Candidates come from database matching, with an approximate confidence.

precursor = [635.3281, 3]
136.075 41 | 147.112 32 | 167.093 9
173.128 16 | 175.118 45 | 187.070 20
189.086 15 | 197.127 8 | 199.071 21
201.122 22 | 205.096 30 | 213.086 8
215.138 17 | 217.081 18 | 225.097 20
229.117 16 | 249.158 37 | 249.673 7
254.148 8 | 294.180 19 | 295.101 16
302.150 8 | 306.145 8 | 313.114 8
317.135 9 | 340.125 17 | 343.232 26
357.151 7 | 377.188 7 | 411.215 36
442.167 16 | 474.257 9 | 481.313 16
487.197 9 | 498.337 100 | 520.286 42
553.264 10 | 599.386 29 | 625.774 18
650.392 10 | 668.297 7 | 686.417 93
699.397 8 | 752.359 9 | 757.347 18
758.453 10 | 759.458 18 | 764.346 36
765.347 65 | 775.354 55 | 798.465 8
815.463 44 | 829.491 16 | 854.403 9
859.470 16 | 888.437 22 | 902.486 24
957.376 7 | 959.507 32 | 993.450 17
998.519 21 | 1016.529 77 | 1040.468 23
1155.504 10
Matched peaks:
ion	m/z
y1 +R	175.118
y4 +PLL	498.337
y4^2	249.673
y5 +T	599.386
y6 +S	686.417
y7 +E	815.463
y8 +S	902.486
y9 +G	959.507
y10 +G	1016.529
b9	775.354
b10 +L	888.437
b17^2	752.359
y4-17	481.313
y10-18	998.519
b9-18	757.347
int TS	189.086
int SE-18	199.071
int SE	217.081
Call: AKGSGGTSELGGSESTPLLR, very high
Mods: none
Molecular formula: C78H134N24O31
Calculated monoisotopic mass: 1902.9647 Da
Share of listed intensity explained: 44%
Bonds covered: 10 of 19
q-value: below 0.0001
Residues the ladder does not order: A1-E9

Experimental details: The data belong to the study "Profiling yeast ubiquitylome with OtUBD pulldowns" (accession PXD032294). Source species: Saccharomyces cerevisiae. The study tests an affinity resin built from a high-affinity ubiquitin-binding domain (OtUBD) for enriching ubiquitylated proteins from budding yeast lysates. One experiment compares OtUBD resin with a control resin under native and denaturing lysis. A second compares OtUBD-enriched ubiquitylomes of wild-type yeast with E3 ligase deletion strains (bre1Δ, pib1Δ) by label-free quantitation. Sample details: material: whole cell lysate, affinity pulldown eluate; medium: YPD; time: mid-exponential phase. Digested with trypsin. The instrument was Q Exactive.